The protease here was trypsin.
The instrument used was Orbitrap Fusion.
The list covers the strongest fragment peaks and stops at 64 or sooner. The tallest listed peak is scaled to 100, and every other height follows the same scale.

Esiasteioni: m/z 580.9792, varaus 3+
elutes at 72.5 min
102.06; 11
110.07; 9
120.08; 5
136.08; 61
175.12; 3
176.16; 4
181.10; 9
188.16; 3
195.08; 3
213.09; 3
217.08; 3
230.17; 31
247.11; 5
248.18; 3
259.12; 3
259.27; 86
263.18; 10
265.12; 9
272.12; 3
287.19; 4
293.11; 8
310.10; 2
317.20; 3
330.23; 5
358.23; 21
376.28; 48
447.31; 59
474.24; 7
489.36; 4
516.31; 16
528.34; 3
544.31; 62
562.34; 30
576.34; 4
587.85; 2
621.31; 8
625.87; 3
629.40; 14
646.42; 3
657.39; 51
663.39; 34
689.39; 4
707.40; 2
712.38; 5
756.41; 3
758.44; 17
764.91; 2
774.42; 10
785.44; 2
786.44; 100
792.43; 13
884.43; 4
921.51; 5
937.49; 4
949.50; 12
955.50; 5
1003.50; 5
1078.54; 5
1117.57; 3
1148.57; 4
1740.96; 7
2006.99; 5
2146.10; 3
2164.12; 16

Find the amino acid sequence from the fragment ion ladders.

Neutral mass 1739.916 Da (precursor m/z 580.9792, 3+).

With water plus a proton (19.018) as the starting point, the y ladder from the C-terminus reads:
y1 376.28: +357.26 = K(+229.16)
y2 447.31: +71.03 = A
y3 562.34: +115.03 = D
y4 663.39: +101.05 = T
y5 792.43: +129.04 = E
y6 955.50: +163.07 = Y
From the last y ion to the whole peptide (MH+): 785.42 = a gap that this step does not resolve

From the N-terminus, the b series, with one proton (1.007) as its origin:
b1 287.19: +286.18 = G with the terminal +229.16
b2 358.23: +71.04 = A
b3 544.31: +186.08 = W
b4 657.39: +113.08 = L/I
b5 786.44: +129.05 = E
b6 949.50: +163.06 = Y
b7 1078.54: +129.04 = E

The peptide assignment is [TMT6plex]-GAWLEYETDAK[TMT6plex], for which the calculated mass is 1739.914 Da. Telling L from I takes more than these masses.

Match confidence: 0.99
Fragment ions: E immonium at 102.06, Y immonium at 136.08, internal TD at 217.08, cleaved tag at 230.17, internal EY-CO at 265.12, b1+ at 287.19, internal EY at 293.11, a2+ at 330.23, b2+ at 358.23, y1+ at 376.28, y2+ at 447.31, a3+ at 516.31, b3+ at 544.31, y3+ at 562.34, a4+ at 629.40, b4+ at 657.39, y4+ at 663.39, a5+ at 758.44, y5-H2O+ at 774.42, b5+ at 786.44, y5+ at 792.43, a6+ at 921.51, y6-H2O+ at 937.49, b6+ at 949.50, y6+ at 955.50, b7+ at 1078.54